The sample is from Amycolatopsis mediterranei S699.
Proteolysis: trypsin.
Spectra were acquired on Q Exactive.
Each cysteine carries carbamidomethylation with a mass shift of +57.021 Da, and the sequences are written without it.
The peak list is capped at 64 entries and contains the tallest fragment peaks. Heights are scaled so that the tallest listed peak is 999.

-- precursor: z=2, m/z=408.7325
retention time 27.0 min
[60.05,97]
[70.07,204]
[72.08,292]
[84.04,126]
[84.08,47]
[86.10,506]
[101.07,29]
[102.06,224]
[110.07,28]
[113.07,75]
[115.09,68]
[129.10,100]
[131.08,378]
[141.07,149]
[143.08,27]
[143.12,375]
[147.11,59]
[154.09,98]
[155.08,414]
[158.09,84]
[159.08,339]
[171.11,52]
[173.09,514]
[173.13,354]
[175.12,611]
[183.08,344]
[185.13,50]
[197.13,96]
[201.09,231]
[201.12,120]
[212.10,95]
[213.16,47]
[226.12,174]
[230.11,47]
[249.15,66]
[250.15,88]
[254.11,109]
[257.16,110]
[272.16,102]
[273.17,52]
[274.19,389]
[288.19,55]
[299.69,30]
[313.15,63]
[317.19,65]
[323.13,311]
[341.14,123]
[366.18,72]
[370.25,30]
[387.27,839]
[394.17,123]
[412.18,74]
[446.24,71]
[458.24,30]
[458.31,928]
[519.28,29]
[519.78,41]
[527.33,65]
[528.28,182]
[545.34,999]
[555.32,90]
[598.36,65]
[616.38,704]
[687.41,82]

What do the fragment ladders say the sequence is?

The 2+ precursor ion, m/z 408.7325, has neutral mass 815.450 Da.

y series, C-terminal residue first, counted from water plus a proton (19.018):
y1 175.12: +156.10 = R
y2 274.19: +99.07 = V
y3 387.27: +113.08 = L/I
y4 458.31: +71.04 = A
y5 545.34: +87.03 = S
y6 616.38: +71.04 = A
Whole peptide (MH+) minus the last y ion: 200.08 = a gap consistent with A + E

Reading, N- to C-terminus: {200.08}ASALVR (unresolved stretches are given as masses). L stands for leucine or isoleucine, which have the same mass.

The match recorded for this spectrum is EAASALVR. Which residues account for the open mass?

EA accounts for the 200.08 gap (calc. 200.080).
Peptide mass: 815.450 Da (calculated).

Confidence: confident, 99%
What each peak is:
| m/z | ion |
|---|---|
| 60.05 | Imm-S |
| 72.08 | Imm-V |
| 84.04 | Imm-E-H2O |
| 86.10 | Imm-L/I |
| 102.06 | a1 |
| 115.09 | AA-CO internal |
| 131.08 | AS-CO internal |
| 141.07 | AS-H2O internal |
| 143.08 | AA internal |
| 158.09 | y1-NH3 |
| 159.08 | AS internal |
| 173.09 | a2 |
| 175.12 | y1 |
| 183.08 | b2-H2O |
| 185.13 | AL internal |
| 201.09 | b2 |
| 212.10 | AAS-H2O internal |
| 213.16 | LV internal |
| 230.11 | AAS internal |
| 254.11 | b3-H2O |
| 257.16 | y2-NH3 |
| 272.16 | SAL internal |
| 273.17 | y5 2+ |
| 274.19 | y2 |
| 299.69 | y6-H2O 2+ |
| 341.14 | b4-H2O |
| 370.25 | y3-NH3 |
| 387.27 | y3 |
| 412.18 | b5-H2O |
| 458.31 | y4 |
| 527.33 | y5-H2O |
| 545.34 | y5 |
| 598.36 | y6-H2O |
| 616.38 | y6 |